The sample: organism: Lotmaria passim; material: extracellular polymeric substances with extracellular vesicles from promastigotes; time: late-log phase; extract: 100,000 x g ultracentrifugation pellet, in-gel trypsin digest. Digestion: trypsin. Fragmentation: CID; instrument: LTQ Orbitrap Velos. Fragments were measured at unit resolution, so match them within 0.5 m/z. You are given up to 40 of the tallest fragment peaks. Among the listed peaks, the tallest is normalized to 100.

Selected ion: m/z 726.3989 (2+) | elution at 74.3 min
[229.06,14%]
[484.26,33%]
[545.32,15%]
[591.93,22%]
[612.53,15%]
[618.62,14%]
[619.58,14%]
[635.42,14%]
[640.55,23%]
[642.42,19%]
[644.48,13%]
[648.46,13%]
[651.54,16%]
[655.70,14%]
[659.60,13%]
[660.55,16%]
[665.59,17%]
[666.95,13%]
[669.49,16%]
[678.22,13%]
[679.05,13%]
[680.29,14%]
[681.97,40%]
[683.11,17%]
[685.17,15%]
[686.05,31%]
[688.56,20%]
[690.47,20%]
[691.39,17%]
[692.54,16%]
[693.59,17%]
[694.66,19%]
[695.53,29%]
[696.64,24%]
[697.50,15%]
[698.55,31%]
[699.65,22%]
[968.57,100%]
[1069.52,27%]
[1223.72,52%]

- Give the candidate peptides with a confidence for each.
  GVIIGEENRPGTPI (confidence 99%)

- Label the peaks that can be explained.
  229.06 → y2
484.26 → y5
591.93 → y11 2+
612.53 → b12 2+
640.55 → y6
648.46 → y12 2+
680.29 → b7-H2O
698.55 → b7
968.57 → b9
1069.52 → y10
1223.72 → b12

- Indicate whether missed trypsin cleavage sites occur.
  None present.

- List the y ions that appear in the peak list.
  y2, y5, y6, y10, y11 and y12.

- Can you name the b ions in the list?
  b7, b9 and b12.